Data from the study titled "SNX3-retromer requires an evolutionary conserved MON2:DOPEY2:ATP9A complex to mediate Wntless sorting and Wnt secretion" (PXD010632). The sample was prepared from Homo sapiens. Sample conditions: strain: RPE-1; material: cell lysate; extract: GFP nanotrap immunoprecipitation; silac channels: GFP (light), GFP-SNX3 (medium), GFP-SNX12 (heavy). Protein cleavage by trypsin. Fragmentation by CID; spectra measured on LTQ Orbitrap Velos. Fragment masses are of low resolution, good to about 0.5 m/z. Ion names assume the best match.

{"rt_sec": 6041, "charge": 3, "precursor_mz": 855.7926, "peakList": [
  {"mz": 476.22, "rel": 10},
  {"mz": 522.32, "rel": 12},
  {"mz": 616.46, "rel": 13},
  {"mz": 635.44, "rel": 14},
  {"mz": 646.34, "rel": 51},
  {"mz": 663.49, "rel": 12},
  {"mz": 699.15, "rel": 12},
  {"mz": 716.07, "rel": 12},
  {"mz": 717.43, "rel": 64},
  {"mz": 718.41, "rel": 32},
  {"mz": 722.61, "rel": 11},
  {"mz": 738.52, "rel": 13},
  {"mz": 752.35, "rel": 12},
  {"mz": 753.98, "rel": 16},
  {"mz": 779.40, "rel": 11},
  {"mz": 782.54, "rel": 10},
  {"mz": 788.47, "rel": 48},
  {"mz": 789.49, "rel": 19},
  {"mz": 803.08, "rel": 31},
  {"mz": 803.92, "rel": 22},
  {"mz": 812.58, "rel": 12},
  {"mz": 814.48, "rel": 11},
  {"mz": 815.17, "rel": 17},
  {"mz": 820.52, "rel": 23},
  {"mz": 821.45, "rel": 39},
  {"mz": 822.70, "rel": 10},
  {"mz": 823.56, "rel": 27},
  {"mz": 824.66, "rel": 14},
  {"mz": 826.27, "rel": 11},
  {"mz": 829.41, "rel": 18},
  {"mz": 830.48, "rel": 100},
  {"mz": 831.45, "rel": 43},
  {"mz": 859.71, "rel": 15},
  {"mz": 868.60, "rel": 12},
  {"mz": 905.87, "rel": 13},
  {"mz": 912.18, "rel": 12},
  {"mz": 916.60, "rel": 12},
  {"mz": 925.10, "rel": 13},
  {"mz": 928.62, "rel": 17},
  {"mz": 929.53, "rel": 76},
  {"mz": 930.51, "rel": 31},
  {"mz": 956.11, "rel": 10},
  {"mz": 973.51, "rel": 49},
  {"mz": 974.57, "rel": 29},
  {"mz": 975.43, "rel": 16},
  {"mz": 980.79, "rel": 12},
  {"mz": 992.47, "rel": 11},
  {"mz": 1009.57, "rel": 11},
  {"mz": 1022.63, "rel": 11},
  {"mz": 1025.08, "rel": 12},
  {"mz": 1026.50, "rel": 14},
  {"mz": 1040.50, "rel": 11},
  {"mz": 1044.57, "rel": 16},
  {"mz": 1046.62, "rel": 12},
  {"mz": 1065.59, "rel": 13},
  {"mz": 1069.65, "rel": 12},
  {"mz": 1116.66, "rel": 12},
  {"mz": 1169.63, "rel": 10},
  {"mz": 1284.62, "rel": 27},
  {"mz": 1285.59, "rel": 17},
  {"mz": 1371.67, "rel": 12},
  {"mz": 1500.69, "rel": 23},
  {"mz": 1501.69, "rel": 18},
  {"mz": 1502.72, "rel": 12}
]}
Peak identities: 830.48 -> y7 | 929.53 -> y8 | 717.43 -> y6 | 646.34 -> y5 | 831.45 -> y7 isotope | 718.41 -> y6 isotope | 930.51 -> y8 isotope | 1284.62 -> b12 | 1500.69 -> b14 | 1501.69 -> b14 isotope | 1285.59 -> b12 isotope | 635.44 -> b5 | 1065.59 -> y9 | 925.10 -> b17²⁺ | 522.32 -> b4 | 699.15 -> y12²⁺ | 1371.67 -> b13 | 868.60 -> b16²⁺ | 779.40 -> b7 | 1022.63 -> y19²⁺ or b10-H2O | 1040.50 -> b10 | 476.22 -> y3 | 1169.63 -> b11
Peptide matches:
1. R[Label:13C(6)15N(4)]ILELSGSSSEDSEK[Label:13C(6)15N(2)]VIAGLYQR[Label:13C(6)15N(4)] | confident, 99%
Mods: a heavy SILAC label on R1, a heavy SILAC label on K15 and a heavy SILAC label on R23; Elemental formula: C90[13C]18H181N21[15N]10O39; Calculated monoisotopic mass: 2564.3440 Da; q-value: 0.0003; Neutral mass: 2564.356 Da; Residues the ladder does not order: R1-E4, S6-G7, G19-L20, Y21-R23